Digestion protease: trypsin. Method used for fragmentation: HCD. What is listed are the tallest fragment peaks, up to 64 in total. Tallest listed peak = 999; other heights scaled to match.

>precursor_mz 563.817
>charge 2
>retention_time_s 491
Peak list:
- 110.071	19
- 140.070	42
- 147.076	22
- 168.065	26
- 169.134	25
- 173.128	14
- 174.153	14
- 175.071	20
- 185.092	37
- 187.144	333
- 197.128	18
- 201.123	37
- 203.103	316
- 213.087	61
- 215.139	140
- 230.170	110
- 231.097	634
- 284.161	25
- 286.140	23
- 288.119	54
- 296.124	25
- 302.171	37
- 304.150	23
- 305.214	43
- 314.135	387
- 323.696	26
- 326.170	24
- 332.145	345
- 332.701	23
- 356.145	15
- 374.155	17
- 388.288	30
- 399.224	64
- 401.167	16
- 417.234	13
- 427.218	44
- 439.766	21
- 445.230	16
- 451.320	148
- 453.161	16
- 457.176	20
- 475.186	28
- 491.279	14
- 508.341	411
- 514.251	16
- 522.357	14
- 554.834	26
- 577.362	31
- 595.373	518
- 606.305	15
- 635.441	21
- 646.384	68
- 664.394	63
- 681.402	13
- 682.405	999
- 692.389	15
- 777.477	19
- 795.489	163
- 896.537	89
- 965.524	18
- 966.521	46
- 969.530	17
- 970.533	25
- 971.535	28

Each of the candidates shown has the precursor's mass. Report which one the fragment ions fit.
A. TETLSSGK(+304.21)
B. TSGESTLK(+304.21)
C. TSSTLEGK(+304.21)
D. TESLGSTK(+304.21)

Option A: TETLSSGK(+304.21).

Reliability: confident
Annotated peaks:
147.076 → int SS-28
173.128 → int LS-28
175.071 → int SS
187.144 → int TL-28
197.128 → int TL-18
201.123 → int LS
203.103 → a2
213.087 → b2-18
215.139 → int TL
231.097 → b2
284.161 → int TLS-18
302.171 → int TLS
304.150 → a3
305.214 → tag ion
314.135 → b3-18
332.145 → b3
332.701 → y4-18(2+)
417.234 → a4
427.218 → b4-18
439.766 → y6-18(2+)
445.230 → b4
451.320 → y1
508.341 → y2
514.251 → b5-18
577.362 → y3-18
595.373 → y3
664.394 → y4-18
682.405 → y4
777.477 → y5-18
795.489 → y5
896.537 → y6